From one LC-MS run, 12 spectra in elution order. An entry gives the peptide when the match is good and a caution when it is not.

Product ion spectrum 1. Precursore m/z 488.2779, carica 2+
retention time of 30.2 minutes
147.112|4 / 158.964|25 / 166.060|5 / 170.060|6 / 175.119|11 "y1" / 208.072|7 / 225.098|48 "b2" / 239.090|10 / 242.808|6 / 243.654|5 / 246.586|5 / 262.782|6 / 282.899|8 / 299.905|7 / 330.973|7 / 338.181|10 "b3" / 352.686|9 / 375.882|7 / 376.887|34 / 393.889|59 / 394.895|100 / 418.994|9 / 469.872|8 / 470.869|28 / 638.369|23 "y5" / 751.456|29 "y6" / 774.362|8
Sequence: SHLVVHQR
P(correct): 0.85
Runners-up: something unlisted, probability 0.15
PTMs: none; Molecular formula: C42H70N16O11; Precursor error: +0.3 ppm; Matched intensity: 25%; Cleavages seen: 3 of 7; Stretches of unproven order: S1-H2, V4-Q7

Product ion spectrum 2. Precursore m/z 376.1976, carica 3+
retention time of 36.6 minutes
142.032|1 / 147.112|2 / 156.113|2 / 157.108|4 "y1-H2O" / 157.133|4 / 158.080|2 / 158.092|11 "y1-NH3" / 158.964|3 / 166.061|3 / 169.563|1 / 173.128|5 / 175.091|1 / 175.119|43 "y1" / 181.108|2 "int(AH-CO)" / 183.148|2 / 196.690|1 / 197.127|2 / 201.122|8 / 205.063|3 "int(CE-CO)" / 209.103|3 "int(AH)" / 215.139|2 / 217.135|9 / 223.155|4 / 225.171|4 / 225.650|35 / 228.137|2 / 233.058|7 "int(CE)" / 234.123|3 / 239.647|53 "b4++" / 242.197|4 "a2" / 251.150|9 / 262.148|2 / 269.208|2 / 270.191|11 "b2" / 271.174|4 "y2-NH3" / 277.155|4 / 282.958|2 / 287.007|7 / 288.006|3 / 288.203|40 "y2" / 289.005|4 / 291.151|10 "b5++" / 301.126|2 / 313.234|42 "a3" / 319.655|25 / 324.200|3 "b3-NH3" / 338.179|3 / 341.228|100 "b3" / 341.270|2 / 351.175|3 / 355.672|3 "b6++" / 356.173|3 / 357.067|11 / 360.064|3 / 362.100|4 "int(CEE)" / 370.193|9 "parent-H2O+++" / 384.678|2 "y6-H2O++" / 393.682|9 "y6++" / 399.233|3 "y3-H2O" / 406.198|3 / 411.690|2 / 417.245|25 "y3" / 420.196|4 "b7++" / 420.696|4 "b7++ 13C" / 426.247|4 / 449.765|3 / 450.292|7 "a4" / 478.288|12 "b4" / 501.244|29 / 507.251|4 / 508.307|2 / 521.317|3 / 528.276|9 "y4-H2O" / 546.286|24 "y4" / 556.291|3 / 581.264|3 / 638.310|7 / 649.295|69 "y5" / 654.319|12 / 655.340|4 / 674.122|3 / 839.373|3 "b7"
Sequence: RLAHCEELR
P(correct): 0.99
PTMs: none; Molecular formula: C46H79N17O14S; Precursor error: -0.3 ppm; Matched intensity: 67%; Cleavages seen: 7 of 8; Stretches of unproven order: R1-L2

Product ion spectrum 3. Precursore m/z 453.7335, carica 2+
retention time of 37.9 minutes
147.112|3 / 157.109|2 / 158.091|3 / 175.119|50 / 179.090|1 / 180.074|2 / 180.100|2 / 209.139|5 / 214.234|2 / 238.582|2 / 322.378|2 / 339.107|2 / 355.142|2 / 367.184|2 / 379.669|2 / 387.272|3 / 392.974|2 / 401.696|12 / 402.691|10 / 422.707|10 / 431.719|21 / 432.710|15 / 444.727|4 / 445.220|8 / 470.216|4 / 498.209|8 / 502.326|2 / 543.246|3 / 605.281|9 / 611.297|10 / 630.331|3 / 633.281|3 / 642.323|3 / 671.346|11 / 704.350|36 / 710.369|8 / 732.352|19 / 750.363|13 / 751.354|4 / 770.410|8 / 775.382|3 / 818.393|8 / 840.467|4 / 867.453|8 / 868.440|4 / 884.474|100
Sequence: unknown

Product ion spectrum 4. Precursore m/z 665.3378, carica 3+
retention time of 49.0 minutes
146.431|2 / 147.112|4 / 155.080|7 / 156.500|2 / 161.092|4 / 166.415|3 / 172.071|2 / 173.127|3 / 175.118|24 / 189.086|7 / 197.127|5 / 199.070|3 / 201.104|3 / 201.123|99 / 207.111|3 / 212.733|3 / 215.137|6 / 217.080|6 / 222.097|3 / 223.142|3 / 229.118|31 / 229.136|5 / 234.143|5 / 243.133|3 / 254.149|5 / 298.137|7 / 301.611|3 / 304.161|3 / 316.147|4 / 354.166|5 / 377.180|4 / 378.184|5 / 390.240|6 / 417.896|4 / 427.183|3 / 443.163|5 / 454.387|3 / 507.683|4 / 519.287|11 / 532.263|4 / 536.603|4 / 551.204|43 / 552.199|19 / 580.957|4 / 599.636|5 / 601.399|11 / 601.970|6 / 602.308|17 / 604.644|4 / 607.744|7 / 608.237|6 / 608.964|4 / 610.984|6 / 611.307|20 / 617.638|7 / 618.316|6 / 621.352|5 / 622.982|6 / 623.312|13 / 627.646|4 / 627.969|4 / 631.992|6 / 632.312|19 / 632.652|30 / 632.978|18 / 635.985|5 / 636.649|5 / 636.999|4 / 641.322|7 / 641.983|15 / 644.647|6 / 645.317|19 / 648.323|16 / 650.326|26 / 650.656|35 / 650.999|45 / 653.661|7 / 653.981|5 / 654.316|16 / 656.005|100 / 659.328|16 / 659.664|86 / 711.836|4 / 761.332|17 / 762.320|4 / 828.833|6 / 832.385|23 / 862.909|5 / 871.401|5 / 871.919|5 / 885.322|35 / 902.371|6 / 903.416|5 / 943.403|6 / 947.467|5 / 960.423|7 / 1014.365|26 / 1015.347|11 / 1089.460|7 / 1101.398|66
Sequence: unassigned

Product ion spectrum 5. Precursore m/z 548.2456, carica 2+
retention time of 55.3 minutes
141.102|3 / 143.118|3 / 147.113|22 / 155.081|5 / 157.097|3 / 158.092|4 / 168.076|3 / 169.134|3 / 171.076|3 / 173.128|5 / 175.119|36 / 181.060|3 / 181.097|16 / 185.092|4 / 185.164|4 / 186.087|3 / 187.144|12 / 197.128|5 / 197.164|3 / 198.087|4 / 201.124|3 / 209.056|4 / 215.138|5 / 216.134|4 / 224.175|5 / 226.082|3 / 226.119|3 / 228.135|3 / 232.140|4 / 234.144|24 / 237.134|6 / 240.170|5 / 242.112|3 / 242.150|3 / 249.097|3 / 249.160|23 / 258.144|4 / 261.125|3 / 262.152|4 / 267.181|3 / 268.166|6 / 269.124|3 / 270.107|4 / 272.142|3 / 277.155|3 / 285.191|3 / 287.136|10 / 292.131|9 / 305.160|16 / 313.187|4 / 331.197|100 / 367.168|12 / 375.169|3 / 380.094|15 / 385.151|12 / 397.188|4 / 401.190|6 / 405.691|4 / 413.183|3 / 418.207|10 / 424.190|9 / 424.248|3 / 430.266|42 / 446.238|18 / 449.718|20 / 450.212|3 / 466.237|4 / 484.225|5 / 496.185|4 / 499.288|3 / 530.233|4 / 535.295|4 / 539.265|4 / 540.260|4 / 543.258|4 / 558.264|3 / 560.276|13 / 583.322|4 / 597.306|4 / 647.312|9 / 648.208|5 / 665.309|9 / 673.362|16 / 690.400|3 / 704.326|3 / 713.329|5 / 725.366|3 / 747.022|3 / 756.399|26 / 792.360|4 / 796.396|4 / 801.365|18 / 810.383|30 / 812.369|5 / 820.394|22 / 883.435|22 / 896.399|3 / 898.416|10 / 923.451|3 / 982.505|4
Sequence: unassigned

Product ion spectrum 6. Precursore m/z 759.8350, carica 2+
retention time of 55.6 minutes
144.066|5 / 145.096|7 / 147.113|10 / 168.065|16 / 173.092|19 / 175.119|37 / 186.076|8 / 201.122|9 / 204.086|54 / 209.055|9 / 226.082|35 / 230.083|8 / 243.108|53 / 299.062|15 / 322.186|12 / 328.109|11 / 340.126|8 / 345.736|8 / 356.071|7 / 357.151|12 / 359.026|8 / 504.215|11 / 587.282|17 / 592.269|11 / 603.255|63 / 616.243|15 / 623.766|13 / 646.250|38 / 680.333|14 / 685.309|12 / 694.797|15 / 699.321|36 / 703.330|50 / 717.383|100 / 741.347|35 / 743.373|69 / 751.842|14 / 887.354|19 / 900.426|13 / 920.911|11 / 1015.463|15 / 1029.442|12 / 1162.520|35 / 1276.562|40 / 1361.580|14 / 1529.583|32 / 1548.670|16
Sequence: unidentified

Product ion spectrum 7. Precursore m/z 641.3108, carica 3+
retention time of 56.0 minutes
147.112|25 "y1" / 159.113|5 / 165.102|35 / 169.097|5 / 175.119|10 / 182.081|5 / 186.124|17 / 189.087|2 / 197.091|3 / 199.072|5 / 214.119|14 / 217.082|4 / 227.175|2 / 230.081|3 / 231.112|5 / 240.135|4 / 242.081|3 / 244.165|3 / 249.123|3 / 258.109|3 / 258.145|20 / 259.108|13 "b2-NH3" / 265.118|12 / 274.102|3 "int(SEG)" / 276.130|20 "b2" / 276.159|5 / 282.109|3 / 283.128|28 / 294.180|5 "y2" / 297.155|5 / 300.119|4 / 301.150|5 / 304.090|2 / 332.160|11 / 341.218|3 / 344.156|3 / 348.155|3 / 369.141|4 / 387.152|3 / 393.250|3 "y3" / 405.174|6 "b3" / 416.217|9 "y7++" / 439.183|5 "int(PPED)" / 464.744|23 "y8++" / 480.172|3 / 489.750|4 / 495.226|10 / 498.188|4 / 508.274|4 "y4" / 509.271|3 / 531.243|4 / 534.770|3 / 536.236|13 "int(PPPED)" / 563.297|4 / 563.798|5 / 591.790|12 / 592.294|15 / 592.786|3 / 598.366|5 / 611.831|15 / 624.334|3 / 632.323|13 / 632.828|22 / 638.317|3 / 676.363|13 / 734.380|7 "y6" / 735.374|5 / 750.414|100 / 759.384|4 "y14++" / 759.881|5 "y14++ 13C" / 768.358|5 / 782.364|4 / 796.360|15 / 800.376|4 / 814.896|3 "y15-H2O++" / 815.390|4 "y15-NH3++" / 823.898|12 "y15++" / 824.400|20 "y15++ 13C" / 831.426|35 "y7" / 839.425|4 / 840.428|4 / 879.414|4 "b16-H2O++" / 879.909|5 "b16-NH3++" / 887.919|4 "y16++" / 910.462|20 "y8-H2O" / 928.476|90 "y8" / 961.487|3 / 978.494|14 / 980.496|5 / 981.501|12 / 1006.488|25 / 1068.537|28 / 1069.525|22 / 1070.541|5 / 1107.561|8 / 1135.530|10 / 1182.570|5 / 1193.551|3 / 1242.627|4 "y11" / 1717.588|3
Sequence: FQESTSEGKPPPEDVFK
P(correct): 0.99
PTMs: none; Molecular formula: C86H128N20O30; Precursor error: +0.0 ppm; Matched intensity: 34%; Cleavages seen: 11 of 16; Stretches of unproven order: S4-S6, E7-K9, P12-E13

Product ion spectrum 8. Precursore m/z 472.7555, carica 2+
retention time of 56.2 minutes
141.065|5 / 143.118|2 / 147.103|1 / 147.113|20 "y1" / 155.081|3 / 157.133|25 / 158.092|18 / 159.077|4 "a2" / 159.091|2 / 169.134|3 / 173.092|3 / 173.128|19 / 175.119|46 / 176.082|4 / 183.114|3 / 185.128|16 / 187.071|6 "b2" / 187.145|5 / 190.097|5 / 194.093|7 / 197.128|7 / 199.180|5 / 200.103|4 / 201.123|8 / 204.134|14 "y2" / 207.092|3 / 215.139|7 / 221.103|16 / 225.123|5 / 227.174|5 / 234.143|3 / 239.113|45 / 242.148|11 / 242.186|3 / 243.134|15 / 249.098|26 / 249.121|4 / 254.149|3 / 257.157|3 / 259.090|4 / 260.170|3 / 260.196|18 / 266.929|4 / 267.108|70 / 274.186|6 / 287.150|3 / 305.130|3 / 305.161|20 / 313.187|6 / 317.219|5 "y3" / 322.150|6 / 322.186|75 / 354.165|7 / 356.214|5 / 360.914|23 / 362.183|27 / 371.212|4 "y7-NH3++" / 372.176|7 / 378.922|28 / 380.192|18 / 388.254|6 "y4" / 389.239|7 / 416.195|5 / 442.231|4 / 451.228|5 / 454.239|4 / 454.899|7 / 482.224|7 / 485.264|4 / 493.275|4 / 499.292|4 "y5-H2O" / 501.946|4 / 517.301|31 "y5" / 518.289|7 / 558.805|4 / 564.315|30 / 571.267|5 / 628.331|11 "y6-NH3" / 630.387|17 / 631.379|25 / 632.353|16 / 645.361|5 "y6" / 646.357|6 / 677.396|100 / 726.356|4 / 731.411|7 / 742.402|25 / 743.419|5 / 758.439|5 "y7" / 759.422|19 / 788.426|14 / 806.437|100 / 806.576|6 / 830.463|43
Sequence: ADLQEALGK
P(correct): 0.90
PTMs: none; Molecular formula: C40H69N11O15; Precursor error: -1.1 ppm; Matched intensity: 9%; Cleavages seen: 7 of 8; Stretches of unproven order: A1-D2
Likely also present: HELIEFR (2+, m/z 472.25): y1 175.119, b2 267.108, y2 322.186, b3 380.192, y3 451.228, b4 493.275, y4 564.315, y5 677.396, y6 806.437

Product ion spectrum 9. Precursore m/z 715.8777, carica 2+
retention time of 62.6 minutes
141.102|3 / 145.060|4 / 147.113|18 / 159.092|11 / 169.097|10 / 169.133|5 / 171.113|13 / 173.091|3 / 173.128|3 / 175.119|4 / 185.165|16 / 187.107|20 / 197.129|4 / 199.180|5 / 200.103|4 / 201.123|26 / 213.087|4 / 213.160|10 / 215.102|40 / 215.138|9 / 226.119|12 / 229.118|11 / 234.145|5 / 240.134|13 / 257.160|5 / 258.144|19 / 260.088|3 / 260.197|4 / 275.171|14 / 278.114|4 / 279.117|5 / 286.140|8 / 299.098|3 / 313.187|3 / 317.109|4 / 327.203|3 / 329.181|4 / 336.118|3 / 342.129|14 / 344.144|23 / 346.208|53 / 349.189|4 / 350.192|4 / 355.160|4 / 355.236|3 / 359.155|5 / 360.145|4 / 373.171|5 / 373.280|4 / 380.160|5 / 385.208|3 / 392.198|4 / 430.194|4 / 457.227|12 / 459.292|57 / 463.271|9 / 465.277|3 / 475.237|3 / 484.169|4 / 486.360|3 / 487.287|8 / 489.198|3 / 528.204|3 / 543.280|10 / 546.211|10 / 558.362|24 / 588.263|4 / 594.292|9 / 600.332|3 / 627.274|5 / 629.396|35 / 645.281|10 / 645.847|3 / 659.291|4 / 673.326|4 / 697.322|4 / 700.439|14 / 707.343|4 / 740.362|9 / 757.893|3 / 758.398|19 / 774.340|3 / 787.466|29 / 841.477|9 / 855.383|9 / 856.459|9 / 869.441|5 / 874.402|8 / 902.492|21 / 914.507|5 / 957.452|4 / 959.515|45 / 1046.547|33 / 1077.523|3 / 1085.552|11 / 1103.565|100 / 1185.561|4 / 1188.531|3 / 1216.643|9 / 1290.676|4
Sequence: none found

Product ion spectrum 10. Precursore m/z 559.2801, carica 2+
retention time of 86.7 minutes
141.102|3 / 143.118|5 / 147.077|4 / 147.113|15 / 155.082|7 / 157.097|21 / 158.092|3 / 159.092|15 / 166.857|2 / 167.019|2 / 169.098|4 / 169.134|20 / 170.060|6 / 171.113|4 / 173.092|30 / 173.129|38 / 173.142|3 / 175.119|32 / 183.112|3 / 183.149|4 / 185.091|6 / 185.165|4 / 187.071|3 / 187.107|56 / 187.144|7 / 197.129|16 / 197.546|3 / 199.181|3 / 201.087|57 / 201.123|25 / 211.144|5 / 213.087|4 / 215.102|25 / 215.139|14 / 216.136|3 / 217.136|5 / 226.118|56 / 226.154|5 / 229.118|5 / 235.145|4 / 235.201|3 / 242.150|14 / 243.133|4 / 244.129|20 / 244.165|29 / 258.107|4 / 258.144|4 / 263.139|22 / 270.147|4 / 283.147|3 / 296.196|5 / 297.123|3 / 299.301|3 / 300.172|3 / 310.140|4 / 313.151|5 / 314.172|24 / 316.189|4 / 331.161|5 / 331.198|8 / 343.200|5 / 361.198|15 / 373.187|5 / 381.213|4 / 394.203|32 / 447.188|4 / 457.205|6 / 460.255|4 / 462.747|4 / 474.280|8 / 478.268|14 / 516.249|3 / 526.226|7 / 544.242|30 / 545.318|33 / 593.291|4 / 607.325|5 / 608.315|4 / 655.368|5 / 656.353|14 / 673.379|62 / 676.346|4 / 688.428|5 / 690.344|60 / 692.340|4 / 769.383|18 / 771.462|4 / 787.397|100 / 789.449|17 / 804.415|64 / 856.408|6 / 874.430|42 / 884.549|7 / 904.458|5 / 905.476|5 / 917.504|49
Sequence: none found

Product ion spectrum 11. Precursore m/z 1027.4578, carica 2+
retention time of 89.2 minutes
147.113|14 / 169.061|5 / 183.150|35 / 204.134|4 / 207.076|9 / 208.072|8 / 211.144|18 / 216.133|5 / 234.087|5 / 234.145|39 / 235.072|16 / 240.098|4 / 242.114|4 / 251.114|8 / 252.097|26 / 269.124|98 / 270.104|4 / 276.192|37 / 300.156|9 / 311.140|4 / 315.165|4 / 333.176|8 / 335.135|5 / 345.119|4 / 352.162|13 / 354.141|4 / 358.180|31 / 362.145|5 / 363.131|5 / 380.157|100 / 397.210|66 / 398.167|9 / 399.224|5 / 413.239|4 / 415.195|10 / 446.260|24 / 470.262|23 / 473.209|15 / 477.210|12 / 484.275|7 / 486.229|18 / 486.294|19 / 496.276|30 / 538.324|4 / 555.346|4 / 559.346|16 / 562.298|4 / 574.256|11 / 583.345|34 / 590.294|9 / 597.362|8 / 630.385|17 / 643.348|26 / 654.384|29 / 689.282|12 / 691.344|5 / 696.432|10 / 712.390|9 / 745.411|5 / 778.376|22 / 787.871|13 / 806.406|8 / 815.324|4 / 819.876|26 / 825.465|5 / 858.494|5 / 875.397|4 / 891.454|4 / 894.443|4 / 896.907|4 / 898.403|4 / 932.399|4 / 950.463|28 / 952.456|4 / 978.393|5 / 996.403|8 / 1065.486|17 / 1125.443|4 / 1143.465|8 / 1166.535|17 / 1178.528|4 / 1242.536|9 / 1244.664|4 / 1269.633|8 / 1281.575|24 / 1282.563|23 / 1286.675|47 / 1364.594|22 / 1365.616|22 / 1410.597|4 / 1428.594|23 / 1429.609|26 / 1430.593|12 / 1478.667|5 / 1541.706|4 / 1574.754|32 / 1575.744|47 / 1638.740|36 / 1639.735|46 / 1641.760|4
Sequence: none found

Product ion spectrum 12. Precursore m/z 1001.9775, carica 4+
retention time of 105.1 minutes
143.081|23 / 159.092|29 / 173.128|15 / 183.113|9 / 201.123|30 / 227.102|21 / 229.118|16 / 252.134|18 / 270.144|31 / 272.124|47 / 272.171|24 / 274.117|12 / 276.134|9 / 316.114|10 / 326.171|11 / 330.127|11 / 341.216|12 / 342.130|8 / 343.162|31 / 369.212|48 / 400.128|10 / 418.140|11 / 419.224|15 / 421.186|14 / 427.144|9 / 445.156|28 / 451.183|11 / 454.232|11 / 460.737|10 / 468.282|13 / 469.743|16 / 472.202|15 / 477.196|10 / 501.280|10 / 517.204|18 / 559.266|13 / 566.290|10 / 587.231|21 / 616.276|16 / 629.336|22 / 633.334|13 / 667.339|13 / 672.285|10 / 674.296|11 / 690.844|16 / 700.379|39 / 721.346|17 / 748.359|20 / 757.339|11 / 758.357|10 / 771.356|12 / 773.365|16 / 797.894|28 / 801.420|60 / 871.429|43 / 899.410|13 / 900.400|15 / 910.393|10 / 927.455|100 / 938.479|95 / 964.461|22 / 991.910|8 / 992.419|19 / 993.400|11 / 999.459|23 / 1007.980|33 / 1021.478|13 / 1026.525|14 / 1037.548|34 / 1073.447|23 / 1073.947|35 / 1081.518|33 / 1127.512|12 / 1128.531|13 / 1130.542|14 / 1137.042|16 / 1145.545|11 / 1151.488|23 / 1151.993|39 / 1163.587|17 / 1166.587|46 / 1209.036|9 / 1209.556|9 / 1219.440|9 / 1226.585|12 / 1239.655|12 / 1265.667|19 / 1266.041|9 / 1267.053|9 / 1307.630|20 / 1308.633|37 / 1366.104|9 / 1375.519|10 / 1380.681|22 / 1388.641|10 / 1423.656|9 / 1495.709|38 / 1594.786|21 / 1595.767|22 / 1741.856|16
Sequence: unassigned

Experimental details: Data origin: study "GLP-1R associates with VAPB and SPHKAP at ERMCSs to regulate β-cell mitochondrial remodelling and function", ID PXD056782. Derived from Rattus norvegicus. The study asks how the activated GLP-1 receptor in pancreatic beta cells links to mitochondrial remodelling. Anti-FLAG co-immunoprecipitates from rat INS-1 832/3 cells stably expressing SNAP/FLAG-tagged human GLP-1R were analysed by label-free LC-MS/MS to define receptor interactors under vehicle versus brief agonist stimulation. Sample conditions: material: beta cell line (insulinoma cells); extract: anti-FLAG co-immunoprecipitate, on-bead tryptic digest. The proteins were cleaved with trypsin. MS instrument: Q Exactive | fragmentation: HCD.